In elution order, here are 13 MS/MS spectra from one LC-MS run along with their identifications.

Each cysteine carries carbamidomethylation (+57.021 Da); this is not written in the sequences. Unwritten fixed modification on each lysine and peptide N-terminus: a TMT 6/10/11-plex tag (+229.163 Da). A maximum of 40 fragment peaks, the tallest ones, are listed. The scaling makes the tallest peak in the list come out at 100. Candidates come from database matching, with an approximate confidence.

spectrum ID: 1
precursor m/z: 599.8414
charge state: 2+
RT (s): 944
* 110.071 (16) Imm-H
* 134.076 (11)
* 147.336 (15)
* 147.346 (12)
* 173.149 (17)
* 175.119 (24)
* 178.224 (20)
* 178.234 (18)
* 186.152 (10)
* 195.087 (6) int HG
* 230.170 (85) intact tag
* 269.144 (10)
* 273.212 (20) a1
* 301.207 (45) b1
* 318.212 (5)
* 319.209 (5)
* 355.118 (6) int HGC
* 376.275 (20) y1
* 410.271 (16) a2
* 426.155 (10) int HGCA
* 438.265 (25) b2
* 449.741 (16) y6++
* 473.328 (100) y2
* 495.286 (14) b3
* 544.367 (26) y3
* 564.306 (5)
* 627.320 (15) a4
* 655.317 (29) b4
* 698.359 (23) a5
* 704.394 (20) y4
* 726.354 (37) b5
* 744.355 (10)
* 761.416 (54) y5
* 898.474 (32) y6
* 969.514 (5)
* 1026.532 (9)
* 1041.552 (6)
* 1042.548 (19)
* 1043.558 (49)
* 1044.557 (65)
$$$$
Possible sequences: {"AHGCAPK": "99%"}
Theoretical neutral mass: 1197.6694 Da
Bond coverage: 6 of 6
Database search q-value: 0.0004
Protein: Ethanolamine kinase 2 (Etnk2, D3ZRW8)
Location: 135-141
Taxon: Rattus norvegicus

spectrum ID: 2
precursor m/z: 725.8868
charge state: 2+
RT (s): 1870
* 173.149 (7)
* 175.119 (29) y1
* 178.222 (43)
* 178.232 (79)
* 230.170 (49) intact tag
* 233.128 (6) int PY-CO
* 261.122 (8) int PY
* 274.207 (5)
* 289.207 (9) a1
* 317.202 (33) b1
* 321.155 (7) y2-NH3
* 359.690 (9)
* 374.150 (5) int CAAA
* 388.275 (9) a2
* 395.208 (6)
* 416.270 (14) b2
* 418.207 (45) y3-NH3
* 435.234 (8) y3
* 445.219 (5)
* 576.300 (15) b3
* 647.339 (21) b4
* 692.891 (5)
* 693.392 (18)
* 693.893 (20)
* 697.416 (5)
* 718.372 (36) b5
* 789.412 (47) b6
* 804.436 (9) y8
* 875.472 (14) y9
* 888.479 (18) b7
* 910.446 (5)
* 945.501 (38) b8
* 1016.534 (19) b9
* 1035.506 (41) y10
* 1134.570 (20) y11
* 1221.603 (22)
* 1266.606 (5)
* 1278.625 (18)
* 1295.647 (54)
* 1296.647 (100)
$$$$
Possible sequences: {"SVCAAAVGAPYR": "99%"}
Theoretical neutral mass: 1449.7601 Da
Bond coverage: 10 of 11
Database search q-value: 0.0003
Protein: Golgin subfamily A member 4 (Golga4, Q5U4E6)
Location: 2177-2188
Taxon: Rattus norvegicus

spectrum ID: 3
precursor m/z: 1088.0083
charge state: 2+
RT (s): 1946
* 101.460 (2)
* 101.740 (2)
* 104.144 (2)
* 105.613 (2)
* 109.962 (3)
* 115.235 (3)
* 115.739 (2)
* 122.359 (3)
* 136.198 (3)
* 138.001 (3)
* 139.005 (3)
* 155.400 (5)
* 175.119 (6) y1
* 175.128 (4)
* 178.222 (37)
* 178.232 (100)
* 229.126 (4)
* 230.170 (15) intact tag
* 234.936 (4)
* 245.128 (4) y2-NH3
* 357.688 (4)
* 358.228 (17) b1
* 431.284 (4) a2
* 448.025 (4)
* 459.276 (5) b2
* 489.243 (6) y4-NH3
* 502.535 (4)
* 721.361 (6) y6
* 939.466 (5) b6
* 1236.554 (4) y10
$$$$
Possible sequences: {"QTYTTDEQEETNPFSR": "90%"}
Theoretical neutral mass: 2173.9967 Da
Bond coverage: 5 of 15
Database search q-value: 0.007
Protein: Shugoshin 2 (Sgo2, D3ZWI4)
Location: 479-494
Taxon: Rattus norvegicus

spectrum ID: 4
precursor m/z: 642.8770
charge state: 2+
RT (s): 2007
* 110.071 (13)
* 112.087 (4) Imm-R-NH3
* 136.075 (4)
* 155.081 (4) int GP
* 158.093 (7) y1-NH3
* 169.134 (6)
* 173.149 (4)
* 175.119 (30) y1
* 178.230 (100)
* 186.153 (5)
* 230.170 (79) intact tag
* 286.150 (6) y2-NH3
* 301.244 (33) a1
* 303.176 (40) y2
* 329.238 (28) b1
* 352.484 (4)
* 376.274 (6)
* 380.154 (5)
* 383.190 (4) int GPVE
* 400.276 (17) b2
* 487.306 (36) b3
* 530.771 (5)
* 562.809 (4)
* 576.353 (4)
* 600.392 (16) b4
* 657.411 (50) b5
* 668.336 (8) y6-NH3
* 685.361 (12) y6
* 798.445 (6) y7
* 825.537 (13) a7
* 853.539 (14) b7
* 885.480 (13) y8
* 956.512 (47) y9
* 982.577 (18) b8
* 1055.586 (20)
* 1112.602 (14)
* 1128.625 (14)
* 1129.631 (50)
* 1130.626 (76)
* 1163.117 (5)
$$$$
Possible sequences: {"VASLGPVEQR": "99%"}
Theoretical neutral mass: 1283.7400 Da
Bond coverage: 8 of 9
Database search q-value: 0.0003

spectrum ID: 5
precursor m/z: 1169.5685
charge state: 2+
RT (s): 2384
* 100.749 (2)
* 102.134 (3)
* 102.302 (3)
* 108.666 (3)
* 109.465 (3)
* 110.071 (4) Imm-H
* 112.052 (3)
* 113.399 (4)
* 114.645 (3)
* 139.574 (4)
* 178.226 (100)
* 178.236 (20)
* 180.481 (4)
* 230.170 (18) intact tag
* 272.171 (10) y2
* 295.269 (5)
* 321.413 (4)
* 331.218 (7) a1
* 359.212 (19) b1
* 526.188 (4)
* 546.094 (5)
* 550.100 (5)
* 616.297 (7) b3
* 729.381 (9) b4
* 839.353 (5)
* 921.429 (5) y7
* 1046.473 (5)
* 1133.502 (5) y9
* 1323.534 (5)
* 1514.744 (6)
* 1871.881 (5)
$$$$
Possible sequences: {"EPCLHPLEPDEVEYEPR": "90%"}
Theoretical neutral mass: 2337.1150 Da
Bond coverage: 6 of 16
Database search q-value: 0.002

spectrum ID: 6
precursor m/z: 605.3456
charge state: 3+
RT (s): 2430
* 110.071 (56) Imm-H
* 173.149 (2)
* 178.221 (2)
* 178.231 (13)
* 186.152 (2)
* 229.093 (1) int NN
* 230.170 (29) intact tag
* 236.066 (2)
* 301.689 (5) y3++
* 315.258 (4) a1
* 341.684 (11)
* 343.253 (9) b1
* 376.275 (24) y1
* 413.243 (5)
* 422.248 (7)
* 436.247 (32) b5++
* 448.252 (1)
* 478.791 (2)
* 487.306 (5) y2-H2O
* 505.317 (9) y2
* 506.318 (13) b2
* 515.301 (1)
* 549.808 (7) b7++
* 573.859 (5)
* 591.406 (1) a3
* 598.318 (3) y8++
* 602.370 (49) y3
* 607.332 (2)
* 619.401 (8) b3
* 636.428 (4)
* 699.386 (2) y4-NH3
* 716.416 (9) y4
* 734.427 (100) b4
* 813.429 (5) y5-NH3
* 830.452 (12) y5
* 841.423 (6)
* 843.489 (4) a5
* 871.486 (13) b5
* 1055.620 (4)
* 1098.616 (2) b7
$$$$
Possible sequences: {"IYLDHLNNPEK": "99%"}
Theoretical neutral mass: 1813.0140 Da
Bond coverage: 10 of 10
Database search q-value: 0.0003

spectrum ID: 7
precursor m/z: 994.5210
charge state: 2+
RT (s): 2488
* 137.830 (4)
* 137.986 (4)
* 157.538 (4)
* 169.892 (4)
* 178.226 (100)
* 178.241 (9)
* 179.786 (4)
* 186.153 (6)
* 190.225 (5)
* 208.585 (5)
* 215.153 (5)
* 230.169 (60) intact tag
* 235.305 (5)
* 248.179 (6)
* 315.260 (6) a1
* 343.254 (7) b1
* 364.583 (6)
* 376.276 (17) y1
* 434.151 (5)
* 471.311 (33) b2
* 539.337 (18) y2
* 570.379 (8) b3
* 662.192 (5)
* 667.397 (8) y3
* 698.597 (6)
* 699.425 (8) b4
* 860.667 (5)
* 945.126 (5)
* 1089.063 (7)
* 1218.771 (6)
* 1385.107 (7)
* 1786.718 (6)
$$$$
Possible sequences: {"LQVEGGGCSGFQYK": "99%"}
Theoretical neutral mass: 1987.0239 Da
Bond coverage: 7 of 13
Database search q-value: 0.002
Protein: Iron-sulfur cluster assembly 2 homolog, mitochondrial (Isca2, A0A8I5ZSL2)
Location: 72-85
Taxon: Rattus norvegicus

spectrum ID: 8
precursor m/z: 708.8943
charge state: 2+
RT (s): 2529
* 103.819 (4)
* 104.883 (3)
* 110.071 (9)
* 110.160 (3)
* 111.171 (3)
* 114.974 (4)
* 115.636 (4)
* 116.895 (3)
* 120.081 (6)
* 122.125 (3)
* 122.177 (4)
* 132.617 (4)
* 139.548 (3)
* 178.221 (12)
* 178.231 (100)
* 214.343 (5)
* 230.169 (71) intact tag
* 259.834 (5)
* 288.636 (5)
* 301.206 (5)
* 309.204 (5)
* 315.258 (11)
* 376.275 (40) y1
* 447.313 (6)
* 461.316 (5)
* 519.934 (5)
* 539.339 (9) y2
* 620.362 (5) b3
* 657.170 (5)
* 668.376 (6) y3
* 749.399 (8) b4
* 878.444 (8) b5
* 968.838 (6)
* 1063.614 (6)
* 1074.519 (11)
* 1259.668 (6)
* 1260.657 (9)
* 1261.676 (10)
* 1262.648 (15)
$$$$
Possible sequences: {"YLNEEYK": "95%"}
Theoretical neutral mass: 1415.7702 Da
Bond coverage: 4 of 6
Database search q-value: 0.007
Protein: Dynein, axonemal, heavy chain 8 (Dnah8, F1MAM6)
Location: 1323-1329
Taxon: Rattus norvegicus

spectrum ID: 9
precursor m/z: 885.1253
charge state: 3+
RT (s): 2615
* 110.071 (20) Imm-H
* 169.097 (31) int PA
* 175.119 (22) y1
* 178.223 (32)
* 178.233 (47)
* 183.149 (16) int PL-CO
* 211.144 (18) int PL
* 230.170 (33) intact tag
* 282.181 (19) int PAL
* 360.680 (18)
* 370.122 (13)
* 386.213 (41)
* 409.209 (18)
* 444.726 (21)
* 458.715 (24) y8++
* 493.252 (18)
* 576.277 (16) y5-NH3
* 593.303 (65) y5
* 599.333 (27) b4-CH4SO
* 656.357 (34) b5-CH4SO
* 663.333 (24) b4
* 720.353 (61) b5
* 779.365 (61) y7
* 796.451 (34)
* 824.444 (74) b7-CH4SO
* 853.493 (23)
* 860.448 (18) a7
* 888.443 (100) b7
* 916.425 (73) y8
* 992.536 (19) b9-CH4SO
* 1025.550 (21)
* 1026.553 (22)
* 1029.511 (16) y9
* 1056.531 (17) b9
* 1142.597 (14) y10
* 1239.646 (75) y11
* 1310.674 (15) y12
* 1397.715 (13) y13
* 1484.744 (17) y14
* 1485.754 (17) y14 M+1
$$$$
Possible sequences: {"M(+15.99)GTQGPAPALSSAPLIHGEPSSFR": "99%"}
Theoretical neutral mass: 2652.3533 Da
Bond coverage: 14 of 23
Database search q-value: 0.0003
Protein: RNA polymerase II subunit A C-terminal domain phosphatase (Ctdp1, A0A0G2K0J7)
Location: 844-867
Taxon: Rattus norvegicus

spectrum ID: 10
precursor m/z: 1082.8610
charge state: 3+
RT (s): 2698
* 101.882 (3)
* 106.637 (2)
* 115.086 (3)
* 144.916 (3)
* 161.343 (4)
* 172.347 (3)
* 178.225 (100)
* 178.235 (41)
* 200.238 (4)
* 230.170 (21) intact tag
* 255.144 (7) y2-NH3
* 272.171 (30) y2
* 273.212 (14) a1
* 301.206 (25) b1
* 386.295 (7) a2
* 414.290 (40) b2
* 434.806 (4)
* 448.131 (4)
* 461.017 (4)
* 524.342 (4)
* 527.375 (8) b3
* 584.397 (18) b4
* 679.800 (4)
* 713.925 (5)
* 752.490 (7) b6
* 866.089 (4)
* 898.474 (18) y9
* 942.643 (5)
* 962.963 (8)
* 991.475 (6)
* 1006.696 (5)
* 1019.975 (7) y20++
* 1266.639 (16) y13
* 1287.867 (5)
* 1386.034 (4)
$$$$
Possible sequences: {"ALLGPAPEDDDERAADDGPVDQALGAGEPR": "90%"}
Theoretical neutral mass: 3245.5639 Da
Bond coverage: 9 of 29
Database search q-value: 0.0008

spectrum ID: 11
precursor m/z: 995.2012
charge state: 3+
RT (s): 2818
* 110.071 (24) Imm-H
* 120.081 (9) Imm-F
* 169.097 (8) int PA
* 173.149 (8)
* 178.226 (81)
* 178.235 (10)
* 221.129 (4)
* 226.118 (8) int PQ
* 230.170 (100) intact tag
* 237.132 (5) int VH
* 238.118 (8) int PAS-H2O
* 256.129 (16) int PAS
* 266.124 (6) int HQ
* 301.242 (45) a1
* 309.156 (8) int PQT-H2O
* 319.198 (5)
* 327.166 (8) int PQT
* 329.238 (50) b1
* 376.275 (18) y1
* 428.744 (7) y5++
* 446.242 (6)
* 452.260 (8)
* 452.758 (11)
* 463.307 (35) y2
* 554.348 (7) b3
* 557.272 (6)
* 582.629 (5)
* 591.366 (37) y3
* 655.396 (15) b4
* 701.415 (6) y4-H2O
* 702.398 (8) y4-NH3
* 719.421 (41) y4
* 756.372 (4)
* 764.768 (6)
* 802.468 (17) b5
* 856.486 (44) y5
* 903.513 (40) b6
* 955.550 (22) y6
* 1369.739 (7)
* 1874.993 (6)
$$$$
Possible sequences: {"VPQTFTPASLASGEGNEIVHQQSK": "90%"}
Theoretical neutral mass: 2982.5816 Da
Bond coverage: 11 of 23
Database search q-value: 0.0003
Protein: Protein transport protein sec16 (Sec16a, A0A8I5ZTA3)
Location: 264-287
Taxon: Rattus norvegicus

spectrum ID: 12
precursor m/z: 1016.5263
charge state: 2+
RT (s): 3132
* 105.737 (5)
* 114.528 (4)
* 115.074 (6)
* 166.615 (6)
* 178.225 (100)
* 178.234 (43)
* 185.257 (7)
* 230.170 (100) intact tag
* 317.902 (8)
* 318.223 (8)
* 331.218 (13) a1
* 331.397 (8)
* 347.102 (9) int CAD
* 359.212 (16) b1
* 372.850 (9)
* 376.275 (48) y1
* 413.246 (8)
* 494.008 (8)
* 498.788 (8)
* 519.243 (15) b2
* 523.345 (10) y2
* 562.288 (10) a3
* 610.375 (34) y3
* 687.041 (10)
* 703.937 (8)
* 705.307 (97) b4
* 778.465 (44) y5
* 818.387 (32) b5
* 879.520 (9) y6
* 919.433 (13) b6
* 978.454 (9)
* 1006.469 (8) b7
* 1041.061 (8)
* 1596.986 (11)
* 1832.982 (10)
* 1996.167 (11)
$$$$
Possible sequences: {"ECADLTSFTPASFK": "99%"}
Theoretical neutral mass: 2031.0389 Da
Bond coverage: 11 of 13
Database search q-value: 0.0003

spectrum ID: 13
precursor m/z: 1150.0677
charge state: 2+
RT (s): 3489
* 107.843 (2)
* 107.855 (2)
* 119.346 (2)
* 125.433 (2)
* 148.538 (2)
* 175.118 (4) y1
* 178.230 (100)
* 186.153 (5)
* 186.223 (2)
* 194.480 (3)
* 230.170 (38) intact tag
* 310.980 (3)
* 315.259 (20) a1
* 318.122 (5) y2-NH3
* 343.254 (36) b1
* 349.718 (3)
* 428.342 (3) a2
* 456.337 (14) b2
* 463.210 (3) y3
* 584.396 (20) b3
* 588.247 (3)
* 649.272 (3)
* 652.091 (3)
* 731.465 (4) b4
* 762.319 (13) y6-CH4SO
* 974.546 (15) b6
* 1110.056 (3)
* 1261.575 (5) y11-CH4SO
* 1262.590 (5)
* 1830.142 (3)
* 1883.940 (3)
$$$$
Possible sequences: {"LLQFQDLTGIDSM(+15.99)EQCR": "90%"}
Theoretical neutral mass: 2298.1187 Da
Bond coverage: 7 of 16
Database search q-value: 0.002

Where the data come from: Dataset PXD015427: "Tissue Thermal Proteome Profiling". The sample is from Rattus norvegicus. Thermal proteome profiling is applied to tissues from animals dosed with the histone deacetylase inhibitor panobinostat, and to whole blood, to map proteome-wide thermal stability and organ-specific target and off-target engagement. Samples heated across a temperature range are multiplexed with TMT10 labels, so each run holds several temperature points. The sample was digested using trypsin. Instrument: Q Exactive; fragmentation: HCD.